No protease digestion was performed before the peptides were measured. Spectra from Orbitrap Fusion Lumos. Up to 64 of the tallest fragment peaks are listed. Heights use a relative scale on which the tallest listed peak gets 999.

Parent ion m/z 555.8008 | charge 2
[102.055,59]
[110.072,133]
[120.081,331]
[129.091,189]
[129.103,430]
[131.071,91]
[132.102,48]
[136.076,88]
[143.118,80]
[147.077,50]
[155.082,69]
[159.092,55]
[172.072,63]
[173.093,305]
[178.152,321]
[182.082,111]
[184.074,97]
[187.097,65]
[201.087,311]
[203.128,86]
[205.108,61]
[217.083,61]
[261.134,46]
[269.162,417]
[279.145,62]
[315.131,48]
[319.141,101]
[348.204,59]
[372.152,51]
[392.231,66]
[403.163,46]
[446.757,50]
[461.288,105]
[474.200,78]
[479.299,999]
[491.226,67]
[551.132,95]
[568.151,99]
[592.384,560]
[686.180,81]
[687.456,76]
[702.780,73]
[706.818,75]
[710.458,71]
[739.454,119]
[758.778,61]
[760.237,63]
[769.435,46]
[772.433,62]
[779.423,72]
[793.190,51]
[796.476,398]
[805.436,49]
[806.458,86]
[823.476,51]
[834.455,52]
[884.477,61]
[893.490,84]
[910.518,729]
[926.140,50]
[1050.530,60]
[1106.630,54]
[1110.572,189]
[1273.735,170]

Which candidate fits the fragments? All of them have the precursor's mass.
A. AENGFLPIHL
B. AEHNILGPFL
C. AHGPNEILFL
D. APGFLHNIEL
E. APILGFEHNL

Best fit: A
The number of matched b and y ions is 10 for A, 3 for B, 1 for C, 1 for D and 1 for E.

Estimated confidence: 99%
Ion assignments:
- 132.102: y1
- 269.162: y2
- 479.299: y4
- 592.384: y5
- 739.454: y6
- 796.476: y7
- 910.518: y8
- 201.087: b2
- 315.131: b3
- 372.152: b4
- 461.288: y4-H2O
- 893.490: y8-NH3
- 173.093: a2
- 172.072: internal NG
- 319.141: internal NGF
- 348.204: internal PIH
- 102.055: immonium E
- 110.072: immonium H
- 120.081: immonium F